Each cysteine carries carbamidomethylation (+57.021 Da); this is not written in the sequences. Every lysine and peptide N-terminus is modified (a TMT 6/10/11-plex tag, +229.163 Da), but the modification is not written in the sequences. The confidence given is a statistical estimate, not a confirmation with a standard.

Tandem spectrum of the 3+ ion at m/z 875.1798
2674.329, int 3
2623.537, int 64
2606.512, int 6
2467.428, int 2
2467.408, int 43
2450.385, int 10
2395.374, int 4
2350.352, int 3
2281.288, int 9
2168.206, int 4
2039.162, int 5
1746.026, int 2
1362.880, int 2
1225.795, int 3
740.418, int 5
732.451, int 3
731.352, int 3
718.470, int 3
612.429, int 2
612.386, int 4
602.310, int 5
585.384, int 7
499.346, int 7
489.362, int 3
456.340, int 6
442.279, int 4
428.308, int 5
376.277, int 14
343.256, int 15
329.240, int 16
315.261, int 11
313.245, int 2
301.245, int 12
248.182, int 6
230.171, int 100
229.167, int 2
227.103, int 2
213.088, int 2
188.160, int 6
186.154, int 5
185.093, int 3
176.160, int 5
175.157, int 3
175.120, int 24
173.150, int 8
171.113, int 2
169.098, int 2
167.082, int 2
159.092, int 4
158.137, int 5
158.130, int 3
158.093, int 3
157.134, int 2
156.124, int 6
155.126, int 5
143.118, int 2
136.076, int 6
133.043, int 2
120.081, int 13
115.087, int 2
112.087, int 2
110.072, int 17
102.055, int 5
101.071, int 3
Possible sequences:
1. ILEFFGLKKEECPAVR: very strong, 99%
Modifications: only the fixed ones
Formula: C113[13C]12H202N25[15N]3O30S
Bond coverage: 9 of 15
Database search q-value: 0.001
From protein: Protein disulfide-isomerase (P4HB, P07237)
Residues: 301-316
Organism: Homo sapiens
Neutral mass: 2622.518 Da
Labelled peaks:
- 175.120: y1+
- 442.279: y4+
- 602.310: y5+
- 731.352: y6+
- 2039.162: y13+
- 2168.206: y14+
- 2281.288: y15+
- 343.256: b1+
- 456.340: b2+
- 585.384: b3+
- 732.451: b4+
- 2350.352: b14+
- 158.093: y1-NH3+
- 315.261: a1+
- 2623.537: p+
- 102.055: imm. E
- 112.087: imm. R-NH3
- 120.081: imm. F
- 133.043: imm. C(cam)
- 230.171: whole tag

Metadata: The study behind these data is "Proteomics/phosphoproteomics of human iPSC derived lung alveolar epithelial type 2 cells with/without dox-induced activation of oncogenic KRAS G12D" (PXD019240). Organism: Homo sapiens. Sample conditions: strain: iPSC line with NKX2-1 GFP and SFTPC tdTomato reporters; material: iPSC-derived alveolar epithelial type 2 cells; genotype: doxycycline-inducible KRAS G12D in AAVS1; extract: whole proteome; tmt mix: doxycycline vs vehicle. Digest: trypsin. The experiment used Q Exactive HF-X as its mass spectrometer. The peak lists were processed by MaxQuant, which moves fragments of known charge to their 1+ m/z.